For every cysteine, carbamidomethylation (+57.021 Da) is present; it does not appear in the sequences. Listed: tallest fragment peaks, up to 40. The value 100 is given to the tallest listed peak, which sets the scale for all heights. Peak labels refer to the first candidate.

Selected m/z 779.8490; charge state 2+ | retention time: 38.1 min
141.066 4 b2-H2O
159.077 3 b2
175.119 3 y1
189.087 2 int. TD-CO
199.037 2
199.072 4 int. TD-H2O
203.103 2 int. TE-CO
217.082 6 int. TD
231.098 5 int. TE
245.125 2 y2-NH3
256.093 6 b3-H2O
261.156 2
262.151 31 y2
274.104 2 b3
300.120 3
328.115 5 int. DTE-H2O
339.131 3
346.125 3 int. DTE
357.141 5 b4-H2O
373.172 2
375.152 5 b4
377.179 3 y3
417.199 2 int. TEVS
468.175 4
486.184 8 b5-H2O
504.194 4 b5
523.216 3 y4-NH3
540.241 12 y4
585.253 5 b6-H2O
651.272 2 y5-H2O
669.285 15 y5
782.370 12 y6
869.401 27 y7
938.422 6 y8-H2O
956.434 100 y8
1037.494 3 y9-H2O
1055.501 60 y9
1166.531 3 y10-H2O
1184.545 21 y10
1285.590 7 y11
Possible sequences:
* GTDTEVSSIEYDSR 0.99
Modifications: none; Chemical formula: C63H99N17O29; Calculated mass: 1557.6795 Da; Error: +2.6 ppm; Matched intensity: 96%; Bonds covered: 12 of 13; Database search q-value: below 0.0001; Order not shown by the fragments: G1-T2

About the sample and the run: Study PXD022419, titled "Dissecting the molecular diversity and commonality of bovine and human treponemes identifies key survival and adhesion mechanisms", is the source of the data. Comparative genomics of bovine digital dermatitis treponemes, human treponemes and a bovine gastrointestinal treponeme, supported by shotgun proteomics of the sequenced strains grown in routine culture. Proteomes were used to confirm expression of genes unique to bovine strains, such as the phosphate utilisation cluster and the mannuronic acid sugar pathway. Sample details: organism: Treponema phagedenis; material: cell pellet. Digestion was done with trypsin. Spectrometer: Q Exactive.